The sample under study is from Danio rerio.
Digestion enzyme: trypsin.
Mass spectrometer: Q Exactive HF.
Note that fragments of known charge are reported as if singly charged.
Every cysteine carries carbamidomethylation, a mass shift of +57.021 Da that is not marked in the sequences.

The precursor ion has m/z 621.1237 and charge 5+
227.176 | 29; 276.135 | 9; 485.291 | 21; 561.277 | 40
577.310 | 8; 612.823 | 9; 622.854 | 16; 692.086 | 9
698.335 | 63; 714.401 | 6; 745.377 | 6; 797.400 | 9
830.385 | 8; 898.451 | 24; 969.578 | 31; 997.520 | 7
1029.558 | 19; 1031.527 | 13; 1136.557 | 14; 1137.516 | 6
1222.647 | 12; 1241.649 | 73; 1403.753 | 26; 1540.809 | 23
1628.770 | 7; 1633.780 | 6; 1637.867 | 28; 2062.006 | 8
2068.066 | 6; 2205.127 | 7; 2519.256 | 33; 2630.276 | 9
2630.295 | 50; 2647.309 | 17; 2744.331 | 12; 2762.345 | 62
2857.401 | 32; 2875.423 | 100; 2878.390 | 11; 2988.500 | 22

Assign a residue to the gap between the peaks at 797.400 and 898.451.
A gap of 101.051 fits threonine (T), residue mass 101.048.

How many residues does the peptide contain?
29 residues.

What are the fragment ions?
y27 (2875.423), y7 (698.335), y26 (2762.345), y6 (561.277), y24 (2519.256), y27-18 (2857.401), b2 (227.176), y16 (1637.867), y14 (1403.753), y9 (898.451), y15 (1540.809), y28 (2988.500), y25 (2647.309), y26-18 (2744.331), y25-17 (2630.276), y8 (797.400), y10 (997.520), y21 (2205.127), y20 (2068.066)

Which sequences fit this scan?
ILLDQGQEHTVETPHGVLHVTVHGSGNAR
Certainty: 99%

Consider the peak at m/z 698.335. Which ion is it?
The peak at m/z 698.335 is assigned to y7, which represents the last 7 residues (HGSGNAR), charge 1+.

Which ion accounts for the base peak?
The peak at m/z 2875.423 comes from y27, that is, the last 27 residues (LDQGQEHTVETPHGVLHVTVHGSGNAR), charge 1+.

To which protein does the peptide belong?
Protein NDRG2 (ndrg2, Q5PR98), residues 33 to 61.